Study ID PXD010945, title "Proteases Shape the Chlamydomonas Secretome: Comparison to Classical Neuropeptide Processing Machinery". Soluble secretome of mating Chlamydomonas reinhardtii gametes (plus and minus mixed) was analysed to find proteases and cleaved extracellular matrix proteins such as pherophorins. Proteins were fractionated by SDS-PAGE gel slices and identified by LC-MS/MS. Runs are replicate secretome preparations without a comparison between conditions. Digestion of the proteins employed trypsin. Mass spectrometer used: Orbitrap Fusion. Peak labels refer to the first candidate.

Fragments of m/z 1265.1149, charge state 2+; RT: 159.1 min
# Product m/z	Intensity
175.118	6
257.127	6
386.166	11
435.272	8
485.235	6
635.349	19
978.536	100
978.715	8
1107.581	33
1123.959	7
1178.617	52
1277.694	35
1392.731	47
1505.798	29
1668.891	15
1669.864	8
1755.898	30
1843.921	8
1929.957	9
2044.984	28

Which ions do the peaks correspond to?
175.118 y1, 435.272 y3, 635.349 y5, 978.536 y8, 1107.581 y9, 1178.617 y10, 1277.694 y11, 1392.731 y12, 1505.798 y13, 1755.898 y15, 1929.957 y17, 2044.984 y18, 386.166 b5, 485.235 b6

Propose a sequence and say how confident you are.
GGAEAVDSSSYLDVAEPFVAEFLR
Conf.: 0.99
Lower-ranked matches: none in contention

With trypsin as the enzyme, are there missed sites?
None.